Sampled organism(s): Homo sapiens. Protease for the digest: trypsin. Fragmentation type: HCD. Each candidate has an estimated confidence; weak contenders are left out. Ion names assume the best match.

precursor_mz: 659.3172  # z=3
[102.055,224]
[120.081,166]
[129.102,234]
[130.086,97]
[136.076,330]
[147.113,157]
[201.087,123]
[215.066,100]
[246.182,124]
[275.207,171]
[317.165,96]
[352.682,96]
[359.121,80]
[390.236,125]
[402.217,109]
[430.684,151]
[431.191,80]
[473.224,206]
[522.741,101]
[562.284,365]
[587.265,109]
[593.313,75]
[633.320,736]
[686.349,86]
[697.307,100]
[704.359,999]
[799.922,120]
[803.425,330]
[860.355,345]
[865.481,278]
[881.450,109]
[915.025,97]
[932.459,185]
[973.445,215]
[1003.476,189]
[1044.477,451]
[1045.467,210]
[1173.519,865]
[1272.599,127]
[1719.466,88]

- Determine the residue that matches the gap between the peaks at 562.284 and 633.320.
  The step is 71.036; alanine (A) has residue mass 71.037 and matches it.

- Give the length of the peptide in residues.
  A total of 17 residues.

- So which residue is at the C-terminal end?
  Lysine (K)

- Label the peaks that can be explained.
  147.11: y(1) | 275.21: y(2) | 390.24: y(3) | 562.28: y(5) | 633.32: y(6) | 317.17: y(6)++ | 704.36: y(7) | 352.68: y(7)++ | 803.43: y(8) | 402.22: y(8)++ | 932.46: y(9) | 799.92: y(14)++ | 881.45: y(15)++ | 215.07: b(2) | 860.36: b(6) | 430.68: b(6)++ | 973.45: b(7) | 1044.48: b(8) | 522.74: b(8)++ | 1173.52: b(9) | 587.27: b(9)++ | 1272.60: b(10) | 129.10: y(1)-H2O | 130.09: y(1)-NH3 | 686.35: y(7)-H2O | 201.09: AE internal | 359.12: AGDD internal | 102.06: Imm-E | 136.08: Imm-Y

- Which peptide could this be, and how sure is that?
  - (ac)-GDYYRYLAEVAAGDDKK (99%)

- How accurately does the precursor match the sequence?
  The computed m/z is 659.3181; the error is therefore -1.3 ppm.

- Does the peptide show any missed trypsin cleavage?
  2, namely after R5 and K16.

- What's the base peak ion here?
  For m/z 704.359, the assignment is y(7): the last 7 residues (AAGDDKK), charge 1+.

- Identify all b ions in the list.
  b2, b6, b7, b8, b9 and b10.